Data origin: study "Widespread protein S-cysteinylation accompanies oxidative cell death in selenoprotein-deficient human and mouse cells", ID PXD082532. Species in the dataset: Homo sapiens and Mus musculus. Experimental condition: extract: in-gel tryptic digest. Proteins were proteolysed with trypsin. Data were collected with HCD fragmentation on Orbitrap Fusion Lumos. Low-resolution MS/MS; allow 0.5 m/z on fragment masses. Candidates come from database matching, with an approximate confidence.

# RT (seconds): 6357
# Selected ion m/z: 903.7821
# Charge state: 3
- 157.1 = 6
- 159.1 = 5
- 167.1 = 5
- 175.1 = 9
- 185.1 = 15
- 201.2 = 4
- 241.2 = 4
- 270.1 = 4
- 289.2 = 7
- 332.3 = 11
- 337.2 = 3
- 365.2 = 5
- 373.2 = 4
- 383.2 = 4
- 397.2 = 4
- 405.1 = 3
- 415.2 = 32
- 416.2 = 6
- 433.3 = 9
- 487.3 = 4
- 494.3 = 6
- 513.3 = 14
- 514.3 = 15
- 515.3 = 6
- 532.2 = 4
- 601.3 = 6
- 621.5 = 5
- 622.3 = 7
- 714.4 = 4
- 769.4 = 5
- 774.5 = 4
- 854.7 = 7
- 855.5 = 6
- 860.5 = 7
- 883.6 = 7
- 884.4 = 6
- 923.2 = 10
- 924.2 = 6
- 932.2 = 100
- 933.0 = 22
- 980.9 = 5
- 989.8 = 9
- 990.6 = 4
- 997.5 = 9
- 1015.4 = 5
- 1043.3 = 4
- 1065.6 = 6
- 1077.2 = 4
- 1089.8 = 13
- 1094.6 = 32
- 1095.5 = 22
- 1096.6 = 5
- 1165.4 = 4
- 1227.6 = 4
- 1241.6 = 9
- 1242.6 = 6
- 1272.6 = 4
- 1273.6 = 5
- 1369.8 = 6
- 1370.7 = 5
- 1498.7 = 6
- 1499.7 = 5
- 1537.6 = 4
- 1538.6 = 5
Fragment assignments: 932.2 (y16²⁺) | 1094.6 (y9) | 415.2 (b4-H2O) | 1095.5 (y9+i) | 514.3 (b5-H2O) | 185.1 (b2) | 513.3 (y4) | 1089.8 (y19²⁺) | 332.3 (b3) | 923.2 (y16-H2O²⁺) | 1241.6 (y10) | 997.5 (y8) | 175.1 (y1) | 989.8 (y17²⁺) | 433.3 (b4) | 883.6 (y15²⁺) | 860.5 (y7) | 601.3 (b6-H2O) | 1498.7 (y12) | 416.2 (b4-H2O+i) | 1242.6 (y10+i) | 1369.8 (y11) | 515.3 (b5-H2O+i) | 167.1 (b2-H2O) | 1370.7 (y11+i) | 1499.7 (y12+i) | 714.4 (b7-H2O)
Potential peptides:
* (ac)-AAFTVSLDPGPLEQFPHSMEPQLR	85%
Calculated monoisotopic mass: 2708.3268 Da
Share of listed intensity explained: 66%
Cleavages seen: 15 of 23